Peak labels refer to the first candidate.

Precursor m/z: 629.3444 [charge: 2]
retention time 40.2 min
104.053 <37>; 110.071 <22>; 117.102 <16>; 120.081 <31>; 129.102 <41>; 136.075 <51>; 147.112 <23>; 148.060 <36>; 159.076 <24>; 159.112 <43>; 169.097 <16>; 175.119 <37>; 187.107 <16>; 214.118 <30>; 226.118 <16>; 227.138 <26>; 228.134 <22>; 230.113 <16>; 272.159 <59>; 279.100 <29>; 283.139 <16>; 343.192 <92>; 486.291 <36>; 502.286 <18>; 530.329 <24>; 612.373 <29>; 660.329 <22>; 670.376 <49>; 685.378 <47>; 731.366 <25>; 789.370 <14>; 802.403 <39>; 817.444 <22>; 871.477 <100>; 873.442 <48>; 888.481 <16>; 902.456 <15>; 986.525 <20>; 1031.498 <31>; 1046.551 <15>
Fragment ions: 129.10: y1-H2O | 147.11: y1 | 159.08: b2 | 214.12: int. AAA | 272.16: b3 | 660.33: y6 | 731.37: y7 | 802.40: y8 | 873.44: y9 | 986.53: y10
Match: SAILAAAEQNAAK (confident)
PTMs: none
Chemical formula: C53H92N16O19
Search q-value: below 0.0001
Organism: Drosophila melanogaster
Observed mass: 1256.674 Da

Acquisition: Species: Drosophila melanogaster. Protein digestion was performed with trypsin. Recorded with HCD fragmentation (instrument: Q Exactive).